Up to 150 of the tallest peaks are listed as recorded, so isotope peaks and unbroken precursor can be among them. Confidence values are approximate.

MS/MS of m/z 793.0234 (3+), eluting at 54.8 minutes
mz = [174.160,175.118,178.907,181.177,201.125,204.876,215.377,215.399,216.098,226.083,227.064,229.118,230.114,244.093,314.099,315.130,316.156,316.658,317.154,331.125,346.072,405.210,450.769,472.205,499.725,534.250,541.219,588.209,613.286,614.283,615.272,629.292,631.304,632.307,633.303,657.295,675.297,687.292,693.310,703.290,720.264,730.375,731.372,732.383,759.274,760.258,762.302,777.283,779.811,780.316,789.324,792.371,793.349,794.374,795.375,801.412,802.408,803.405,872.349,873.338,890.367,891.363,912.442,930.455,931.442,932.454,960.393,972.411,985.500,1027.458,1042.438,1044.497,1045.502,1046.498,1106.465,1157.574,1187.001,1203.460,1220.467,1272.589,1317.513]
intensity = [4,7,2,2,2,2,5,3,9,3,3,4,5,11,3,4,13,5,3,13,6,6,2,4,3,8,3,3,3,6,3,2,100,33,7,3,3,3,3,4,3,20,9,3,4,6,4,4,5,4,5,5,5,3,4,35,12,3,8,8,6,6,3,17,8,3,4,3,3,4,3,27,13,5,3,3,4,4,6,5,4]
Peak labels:
* 175.118 = y1 +R
* 405.210 = y3 +TE
* 534.250 = y4 +E
* 631.304 = y5 +P
* 316.156 = y5^2+
* 730.375 = y6 +V
* 801.412 = y7 +A
* 930.455 = y8 +E
* 1044.497 = y9 +N
* 1157.574 = y10 +L
* 230.114 = b2 +QT
* 720.264 = b6
* 777.283 = b7 +G
* 890.367 = b8 +L
* 614.283 = y5-NH3
* 912.442 = y8-H2O
* 1027.458 = y9-NH3
* 588.209 = b5-NH3
* 759.274 = b7-H2O
* 760.258 = b7-NH3
* 872.349 = b8-H2O
* 873.338 = b8-NH3
* 1203.460 = b11-NH3
* 201.125 = internal-LS
* 216.098 = internal-SQ
* 229.118 = internal-DL
* 244.093 = internal-QD
* 315.130 = internal-NEA
* 331.125 = internal-SQD
* 472.205 = internal-DLNE
* 316.658 = y5^2+ 13C
* 632.307 = y5 13C
* 731.372 = y6 13C
* 802.408 = y7 13C
* 803.405 = y7 13C2
* 891.363 = b8 13C
* 1045.502 = y9 13C
* 1046.498 = y9 13C2
Proposed peptide: QTSC[+57.0215]QDGLSQDLNEAVPETER
Confidence: confident
Theoretical neutral mass: 2376.0499 Da | Error: -0.7 ppm | Bonds covered: 13 of 20

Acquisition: Biological source: Homo sapiens. The study characterises the protein interaction partners of the p73 isoform DNp73beta. Saos-2 osteosarcoma cells were transduced with adenoviral vectors expressing DNp73beta, and co-immunoprecipitates were analysed by LC-MS/MS against control pull-downs, in two separate measurement batches. Conditions of this sample: strain: Saos-2; material: cells; extract: co-immunoprecipitate. Proteolytic enzyme: trypsin. Spectra were recorded on Q Exactive HF using HCD fragmentation.